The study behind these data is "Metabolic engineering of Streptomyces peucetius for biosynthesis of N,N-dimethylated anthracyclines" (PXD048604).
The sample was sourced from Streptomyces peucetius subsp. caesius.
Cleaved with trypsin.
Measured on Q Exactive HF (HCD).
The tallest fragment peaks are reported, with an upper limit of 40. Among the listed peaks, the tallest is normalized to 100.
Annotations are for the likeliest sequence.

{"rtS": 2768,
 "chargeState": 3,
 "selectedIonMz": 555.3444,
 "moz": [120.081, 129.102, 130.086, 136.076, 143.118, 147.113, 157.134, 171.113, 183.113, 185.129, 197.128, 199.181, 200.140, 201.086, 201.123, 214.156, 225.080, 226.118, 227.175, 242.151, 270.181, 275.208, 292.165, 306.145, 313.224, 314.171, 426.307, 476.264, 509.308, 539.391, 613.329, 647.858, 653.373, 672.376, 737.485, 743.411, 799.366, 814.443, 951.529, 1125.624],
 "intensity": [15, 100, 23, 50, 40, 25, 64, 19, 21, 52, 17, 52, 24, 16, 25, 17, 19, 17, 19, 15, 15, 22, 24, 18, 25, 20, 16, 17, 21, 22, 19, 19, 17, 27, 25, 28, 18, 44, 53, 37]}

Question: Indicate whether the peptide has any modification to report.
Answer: No, there is none to report.

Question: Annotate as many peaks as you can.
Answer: 147.113 is y1 +K | 275.208 is y2 +K | 509.308 is y4 +AY | 672.376 is y5 +Y | 743.411 is y6 +A | 814.443 is y7 +A | 1125.624 is y10 +PTI | 227.175 is b2 +LL | 426.307 is b4 +AK | 539.391 is b5 +L | 737.485 is b7 +PT | 129.102 is y1-18 | 130.086 is y1-17 | 199.181 is a2 | 306.145 is internal-AAY | 313.224 is internal-LAK | 136.076 is imm. Y

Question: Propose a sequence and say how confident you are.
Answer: LLAKLPTIAAYAYKK, probability 99%

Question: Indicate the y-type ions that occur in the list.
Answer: y1, y2, y4, y5, y6, y7 and y10.

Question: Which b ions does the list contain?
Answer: b2, b4, b5 and b7.

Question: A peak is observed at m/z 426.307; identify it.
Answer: Identity of m/z 426.307: b4 - the first 4 residues (LLAK), charge 1+.

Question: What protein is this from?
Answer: Citrate synthase (OGH68_12335, A0ABY6I8L1), residues 165 to 179.